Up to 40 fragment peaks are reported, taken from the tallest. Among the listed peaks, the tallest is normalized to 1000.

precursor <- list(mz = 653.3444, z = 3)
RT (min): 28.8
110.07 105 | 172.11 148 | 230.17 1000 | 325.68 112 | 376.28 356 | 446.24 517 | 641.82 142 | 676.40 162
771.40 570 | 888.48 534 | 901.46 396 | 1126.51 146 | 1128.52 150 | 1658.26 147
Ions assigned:
* 376.28 = y1
* 676.40 = y3
* 888.48 = y5
* 446.24 = b2
* 641.82 = b9++
* 771.40 = b4-NH3
* 230.17 = cleaved tag
Proposed peptide: [TMT6plex]-SEWRPGQPDNWK[TMT6plex] - 0.90
Modified residues: a TMT 6/10/11-plex tag on the N-terminus and a TMT 6/10/11-plex tag on K12 | Bond coverage: 4 of 11 | Protein's organism: Danio rerio | Measured neutral mass: 1957.011 Da | Residues whose order the peaks leave open: S1-E2, W3-Q7, P8-D9, N10-W11

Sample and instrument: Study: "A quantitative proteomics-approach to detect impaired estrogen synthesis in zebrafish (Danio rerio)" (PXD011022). The sample was prepared from Danio rerio. Sample details: material: liver; time: 21 days exposure. Proteins were proteolysed with trypsin. The measurements were made on Q Exactive.